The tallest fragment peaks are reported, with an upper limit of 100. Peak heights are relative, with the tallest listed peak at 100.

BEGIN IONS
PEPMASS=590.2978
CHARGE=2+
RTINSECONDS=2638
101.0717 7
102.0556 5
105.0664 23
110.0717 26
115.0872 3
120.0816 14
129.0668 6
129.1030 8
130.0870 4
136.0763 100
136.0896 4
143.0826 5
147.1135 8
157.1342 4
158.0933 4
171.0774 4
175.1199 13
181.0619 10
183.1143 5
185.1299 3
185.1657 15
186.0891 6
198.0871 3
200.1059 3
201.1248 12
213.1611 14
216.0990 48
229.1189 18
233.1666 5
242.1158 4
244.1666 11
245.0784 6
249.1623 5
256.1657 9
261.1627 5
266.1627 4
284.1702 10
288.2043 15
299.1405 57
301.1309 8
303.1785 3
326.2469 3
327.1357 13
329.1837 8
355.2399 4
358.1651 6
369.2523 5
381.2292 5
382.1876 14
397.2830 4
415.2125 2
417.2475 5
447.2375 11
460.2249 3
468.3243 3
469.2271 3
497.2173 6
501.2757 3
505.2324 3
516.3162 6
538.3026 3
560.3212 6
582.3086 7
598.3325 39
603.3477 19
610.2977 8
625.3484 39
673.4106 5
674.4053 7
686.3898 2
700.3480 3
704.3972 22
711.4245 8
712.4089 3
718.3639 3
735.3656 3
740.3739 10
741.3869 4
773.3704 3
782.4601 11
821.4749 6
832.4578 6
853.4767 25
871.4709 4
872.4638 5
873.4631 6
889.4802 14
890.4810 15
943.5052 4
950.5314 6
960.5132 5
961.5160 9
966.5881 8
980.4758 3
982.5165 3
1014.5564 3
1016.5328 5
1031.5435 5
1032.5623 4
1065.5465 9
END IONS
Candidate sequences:
1. YYLDPFHPK [confident, 99%]
PTMs: none
Calculated mass: 1178.5760 Da
Mass error: +4.2 ppm
Explained intensity: 33%
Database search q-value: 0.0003
Protein match: Large ribosomal subunit protein bL27m (MRP7, P12687)
Species: Saccharomyces cerevisiae
Order not shown by the fragments: P5-F6
Fragment annotation: imm Y at 136.0763 | a2 at 299.1405 | y5 at 625.3484 | imm H at 110.0717 | imm F at 120.0816 | int. PFH at 382.1876 | b2 at 327.1357 | y2 at 244.1666 | y6 at 740.3739 | y1-H2O at 129.1030 | y1 at 147.1135 | int. DPFH at 497.2173 | y3 at 381.2292 | y8 at 1016.5328 | y1-NH3 at 130.0870
Likely also present: LVLAAIPPTQR, charge 2, m/z 589.87; its peaks: y1 at 175.1199 | b2 at 213.1611 | y2 at 303.1785 | b3 at 326.2469 | b4 at 397.2830 | y5 at 598.3325 | y7 at 782.4601

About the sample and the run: The biological source of the sample is Saccharomyces cerevisiae. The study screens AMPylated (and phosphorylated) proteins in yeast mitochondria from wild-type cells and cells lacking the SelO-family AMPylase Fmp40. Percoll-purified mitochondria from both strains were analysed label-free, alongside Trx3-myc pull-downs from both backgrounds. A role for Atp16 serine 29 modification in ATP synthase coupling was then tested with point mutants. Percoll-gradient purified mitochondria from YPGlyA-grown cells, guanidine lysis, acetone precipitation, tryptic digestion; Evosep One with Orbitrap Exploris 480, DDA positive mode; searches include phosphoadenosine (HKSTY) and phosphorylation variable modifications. Enzyme: trypsin. Fragmented using HCD.